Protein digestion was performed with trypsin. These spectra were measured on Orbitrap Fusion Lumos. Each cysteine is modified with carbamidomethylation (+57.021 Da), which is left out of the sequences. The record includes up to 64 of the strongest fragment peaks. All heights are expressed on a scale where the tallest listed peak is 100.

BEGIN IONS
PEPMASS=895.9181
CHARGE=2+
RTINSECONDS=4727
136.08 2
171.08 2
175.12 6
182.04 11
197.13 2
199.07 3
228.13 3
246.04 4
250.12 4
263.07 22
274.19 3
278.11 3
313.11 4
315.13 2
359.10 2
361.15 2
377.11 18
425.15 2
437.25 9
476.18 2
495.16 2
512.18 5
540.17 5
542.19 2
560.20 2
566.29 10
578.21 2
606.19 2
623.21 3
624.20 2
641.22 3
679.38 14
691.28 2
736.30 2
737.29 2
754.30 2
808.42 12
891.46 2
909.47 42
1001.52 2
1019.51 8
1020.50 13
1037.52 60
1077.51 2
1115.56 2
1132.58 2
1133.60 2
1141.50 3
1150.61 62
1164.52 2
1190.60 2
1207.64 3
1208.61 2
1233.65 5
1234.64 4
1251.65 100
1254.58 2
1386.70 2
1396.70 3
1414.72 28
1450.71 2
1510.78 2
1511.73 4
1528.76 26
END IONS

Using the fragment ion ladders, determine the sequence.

With a charge of 2+, the precursor at m/z 895.9181 amounts to 1789.822 Da as a neutral molecule.

y ladder (C-terminus first), start = water + proton (19.018):
y1 175.12: +156.10 = R
y2 274.19: +99.07 = V
y3 437.25: +163.06 = Y
y4 566.29: +129.04 = E
y5 679.38: +113.09 = L/I
y6 808.42: +129.04 = E
y7 909.47: +101.05 = T
y8 1037.52: +128.05 = Q
y9 1150.61: +113.09 = L/I
y10 1251.65: +101.04 = T
y11 1414.72: +163.07 = Y
y12 1528.76: +114.04 = N
Interval from the last y ion to the full peptide (MH+): 262.07 = perhaps D + M(+15.99), or M + M (order unknown)

Reading from the N-terminal end, the b series starts at a proton (1.007):
b2 263.07: +262.06 = perhaps D + M(+15.99), or M + M (order unknown)
b3 377.11: +114.04 = N
b4 540.17: +163.06 = Y
b5 641.22: +101.05 = T
b6 754.30: +113.08 = L/I

These singly charged ions give only part of the sequence: <262.06>NYTLQTELEYVR. Leu and Ile weigh the same, so both are written L.

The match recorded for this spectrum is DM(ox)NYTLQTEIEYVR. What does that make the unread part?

Gap 262.06 -> DM(ox) (262.062)
The peptide's calculated mass is 1789.819 Da.

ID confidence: 99%
Assigned peaks: 1251.65 = y10, 1150.61 = y9, 1037.52 = y8, 909.47 = y7, 1414.72 = y11, 1528.76 = y12, 263.07 = b2, 377.11 = b3, 679.38 = y5, 1020.50 = y8-NH3, 808.42 = y6, 566.29 = y4, 437.25 = y3, 1019.51 = y8-H2O, 175.12 = y1, 540.17 = b4, 1233.65 = y10-H2O, 512.18 = a4, 313.11 = b3-CH4SO, 1511.73 = y12-NH3, 250.12 = int NY-CO, 1234.64 = y10-NH3, 623.21 = b5-H2O, 1396.70 = y11-H2O, 274.19 = y2, 278.11 = int NY, 199.07 = b2-CH4SO, 641.22 = b5, 624.20 = b5-NH3, 136.08 = imm(Y), 359.10 = b3-H2O, 754.30 = b6, 736.30 = b6-H2O, 425.15 = int M(ox)NY, 737.29 = b6-NH3, 891.46 = y7-H2O, 476.18 = b4-CH4SO